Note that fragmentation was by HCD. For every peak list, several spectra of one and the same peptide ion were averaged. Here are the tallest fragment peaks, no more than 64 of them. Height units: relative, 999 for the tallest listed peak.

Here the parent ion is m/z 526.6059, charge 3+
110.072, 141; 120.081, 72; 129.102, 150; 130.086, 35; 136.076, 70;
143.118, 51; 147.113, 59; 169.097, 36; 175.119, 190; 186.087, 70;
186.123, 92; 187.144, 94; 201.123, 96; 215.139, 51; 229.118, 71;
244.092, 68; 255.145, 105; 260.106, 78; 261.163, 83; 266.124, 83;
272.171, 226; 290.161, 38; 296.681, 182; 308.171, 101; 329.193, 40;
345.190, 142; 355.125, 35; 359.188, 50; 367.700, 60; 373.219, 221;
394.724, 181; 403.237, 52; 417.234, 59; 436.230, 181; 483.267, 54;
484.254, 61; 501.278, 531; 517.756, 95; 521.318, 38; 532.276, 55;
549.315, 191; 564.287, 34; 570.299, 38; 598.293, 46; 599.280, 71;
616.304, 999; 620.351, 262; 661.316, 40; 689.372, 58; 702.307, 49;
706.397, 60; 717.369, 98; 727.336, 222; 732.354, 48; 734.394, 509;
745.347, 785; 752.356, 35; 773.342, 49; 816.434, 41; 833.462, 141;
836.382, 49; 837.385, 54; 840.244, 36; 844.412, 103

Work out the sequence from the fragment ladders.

The precursor at m/z 526.6059, charge 3+, has a neutral mass of 1576.796 Da.

y ions in order from the C-terminus, measured from water plus a proton (19.018):
y1 175.119: +156.101 = R
y2 272.171: +97.052 = P
y3 373.219: +101.048 = T
y4 501.278: +128.059 = Q
y5 616.304: +115.026 = tentatively D
y6 745.347: +129.043 = E
y7 844.412: +99.065 = V
The gap from the last y ion to the whole peptide (MH+) is 733.39, which corresponds to residues not identified by this step

b ions: N-terminus first, starting mass one proton (1.007):
b? 308.171: +307.164 = residues not identified by this step
b? 436.230: +128.059 = Q
b? 549.315: +113.085 = L/I
b? 620.351: +71.036 = A
b? 734.394: +114.043 = N
b? 833.462: +99.068 = V

From these steps alone: <gap 307.164>QLANVE<gap 115.026>QTPR. Read L as L or I.

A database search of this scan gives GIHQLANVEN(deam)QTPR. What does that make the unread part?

- GIH: calculated 307.164, observed 307.164
- N(deam): calculated 115.027, observed 115.026
Whole peptide: calculated 1576.796 Da, measured 1576.796.

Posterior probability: 0.99
Ion assignments: 175.119 -> y(1), 272.171 -> y(2), 373.219 -> y(3), 501.278 -> y(4), 616.304 -> y(5), 745.347 -> y(6), 844.412 -> y(7), 308.171 -> b(3), 436.230 -> b(4), 549.315 -> b(5), 620.351 -> b(6), 734.394 -> b(7), 367.700 -> b(7)++, 833.462 -> b(8), 417.234 -> b(8)++, 255.145 -> y(2)-NH3, 483.267 -> y(4)-H2O, 484.254 -> y(4)-NH3, 598.293 -> y(5)-H2O, 599.280 -> y(5)-NH3, 727.336 -> y(6)-H2O, 290.161 -> b(3)-H2O, 717.369 -> b(7)-NH3, 359.188 -> b(7)-NH3++, 816.434 -> b(8)-NH3, 143.118 -> a(2), 521.318 -> a(5), 706.397 -> a(7), 186.087 -> internal AN, 201.123 -> internal VE-CO, 229.118 -> internal VE, 244.092 -> internal N(deam)Q, 266.124 -> internal HQ, 110.072 -> imm(H)